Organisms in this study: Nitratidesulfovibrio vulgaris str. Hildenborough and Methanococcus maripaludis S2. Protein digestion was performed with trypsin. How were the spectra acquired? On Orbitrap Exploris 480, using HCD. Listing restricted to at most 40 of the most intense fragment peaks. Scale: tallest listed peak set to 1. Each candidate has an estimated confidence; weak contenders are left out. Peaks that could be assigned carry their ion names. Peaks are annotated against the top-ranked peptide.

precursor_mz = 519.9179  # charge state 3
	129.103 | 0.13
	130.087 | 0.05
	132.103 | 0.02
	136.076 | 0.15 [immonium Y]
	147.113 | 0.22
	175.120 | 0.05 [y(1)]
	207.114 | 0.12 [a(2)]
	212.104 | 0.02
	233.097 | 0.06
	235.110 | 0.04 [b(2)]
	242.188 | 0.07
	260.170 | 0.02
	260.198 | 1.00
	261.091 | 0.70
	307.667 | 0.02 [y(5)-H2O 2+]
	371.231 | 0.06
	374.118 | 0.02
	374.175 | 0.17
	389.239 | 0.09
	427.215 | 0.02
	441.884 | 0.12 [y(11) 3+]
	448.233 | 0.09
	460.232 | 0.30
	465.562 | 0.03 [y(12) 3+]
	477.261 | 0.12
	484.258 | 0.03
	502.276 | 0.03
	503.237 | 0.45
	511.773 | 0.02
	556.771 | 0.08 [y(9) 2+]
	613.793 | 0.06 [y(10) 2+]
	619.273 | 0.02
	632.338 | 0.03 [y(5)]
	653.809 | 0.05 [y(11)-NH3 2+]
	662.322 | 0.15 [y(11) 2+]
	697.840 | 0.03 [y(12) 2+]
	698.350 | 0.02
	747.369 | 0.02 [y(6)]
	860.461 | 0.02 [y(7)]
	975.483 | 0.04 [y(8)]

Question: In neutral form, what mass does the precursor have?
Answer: Neutral mass = 3 × (m/z − 1.00728) = 1556.732 Da.

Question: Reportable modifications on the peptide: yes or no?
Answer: No, there is none to report.

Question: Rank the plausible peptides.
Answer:
1. YAPNHDLDEEKAR (prob. 99%)